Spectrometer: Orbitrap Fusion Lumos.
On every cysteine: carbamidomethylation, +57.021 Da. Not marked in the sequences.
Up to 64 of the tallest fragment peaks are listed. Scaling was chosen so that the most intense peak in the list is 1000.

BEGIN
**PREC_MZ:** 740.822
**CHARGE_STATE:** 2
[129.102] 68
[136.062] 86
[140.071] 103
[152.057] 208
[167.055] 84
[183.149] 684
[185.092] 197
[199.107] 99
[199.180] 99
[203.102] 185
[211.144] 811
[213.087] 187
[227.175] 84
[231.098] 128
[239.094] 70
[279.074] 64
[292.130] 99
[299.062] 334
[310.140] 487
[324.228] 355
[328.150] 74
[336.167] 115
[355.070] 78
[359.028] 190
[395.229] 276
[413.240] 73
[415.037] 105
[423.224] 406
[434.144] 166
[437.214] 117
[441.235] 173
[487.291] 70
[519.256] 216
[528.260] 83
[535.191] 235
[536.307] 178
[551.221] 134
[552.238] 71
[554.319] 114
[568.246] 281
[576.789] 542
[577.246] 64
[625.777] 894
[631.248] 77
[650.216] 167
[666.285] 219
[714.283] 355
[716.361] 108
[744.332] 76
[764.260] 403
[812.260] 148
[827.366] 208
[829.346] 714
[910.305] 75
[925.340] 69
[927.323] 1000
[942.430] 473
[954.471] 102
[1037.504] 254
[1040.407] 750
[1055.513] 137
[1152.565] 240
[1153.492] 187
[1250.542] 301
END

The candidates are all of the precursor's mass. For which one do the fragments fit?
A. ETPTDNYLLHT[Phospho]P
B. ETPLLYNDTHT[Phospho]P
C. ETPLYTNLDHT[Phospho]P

Select B (ETPLLYNDTHT[Phospho]P). Count of matched b and y ions: 7 for A, 14 for B and 9 for C.

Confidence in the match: 0.98
Interpreted peaks: y3 434.144; y4 535.191; y5 650.216; y6 764.260; y7 927.323; y8 1040.407; y9 1153.492; y9^2 577.246; y10 1250.542; y10^2 625.777; b2 231.098; b3 328.150; b4 441.235; b5 554.319; y2-H3PO4 199.107; y2-H2O 279.074; y3-H3PO4 336.167; y4-H3PO4 437.214; y5-H3PO4 552.238; y6-H3PO4 666.285; y7-H3PO4 829.346; y7-NH3 910.305; y8-H3PO4 942.430; y9-H3PO4 1055.513; y9-H3PO4^2 528.260; y9-H2O^2 568.246; y10-H3PO4 1152.565; y10-H3PO4^2 576.789; b2-H2O 213.087; b3-H2O 310.140; b4-H2O 423.224; b5-H2O 536.307; a2 203.102; a4 413.240; internal-PL-CO 183.149; internal-LL-CO 199.180; internal-PL 211.144; internal-LL 227.175; internal-PLL 324.228; internal-PLLY 487.291; internal-PLLYND 716.361